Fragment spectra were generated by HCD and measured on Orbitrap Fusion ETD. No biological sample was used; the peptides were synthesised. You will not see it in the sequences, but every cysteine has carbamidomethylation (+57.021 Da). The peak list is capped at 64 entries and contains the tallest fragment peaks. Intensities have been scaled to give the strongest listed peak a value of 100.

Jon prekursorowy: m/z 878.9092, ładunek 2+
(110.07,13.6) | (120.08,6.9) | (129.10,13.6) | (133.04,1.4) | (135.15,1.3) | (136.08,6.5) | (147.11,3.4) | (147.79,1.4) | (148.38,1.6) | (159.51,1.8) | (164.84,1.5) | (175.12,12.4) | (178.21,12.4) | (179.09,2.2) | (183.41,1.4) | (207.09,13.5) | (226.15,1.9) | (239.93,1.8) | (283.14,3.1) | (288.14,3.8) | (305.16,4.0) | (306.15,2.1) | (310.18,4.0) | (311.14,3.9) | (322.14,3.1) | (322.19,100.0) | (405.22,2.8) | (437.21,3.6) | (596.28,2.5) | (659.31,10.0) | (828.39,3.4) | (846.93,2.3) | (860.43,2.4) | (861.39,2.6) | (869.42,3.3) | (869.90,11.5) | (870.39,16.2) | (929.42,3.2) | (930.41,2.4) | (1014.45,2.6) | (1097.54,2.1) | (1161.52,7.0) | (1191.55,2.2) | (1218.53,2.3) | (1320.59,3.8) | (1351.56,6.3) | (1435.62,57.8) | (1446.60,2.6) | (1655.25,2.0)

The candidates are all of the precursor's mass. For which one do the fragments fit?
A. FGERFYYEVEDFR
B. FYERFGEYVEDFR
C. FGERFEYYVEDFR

FYERFGEYVEDFR (B).

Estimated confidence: good, 90%
Assignments: [(120.08, "immonium F"), (136.08, "immonium Y"), (175.12, "y1"), (283.14, "a2"), (305.16, "y2-NH3"), (311.14, "b2"), (322.19, "y2"), (437.21, "y3"), (596.28, "b4"), (659.31, "y10 2+"), (828.39, "y6"), (869.90, "p-H2O 2+"), (870.39, "p-NH3 2+"), (929.42, "b7"), (930.41, "b7 M+1"), (1014.45, "y8"), (1161.52, "y9"), (1191.55, "b9"), (1320.59, "b10"), (1435.62, "b11")]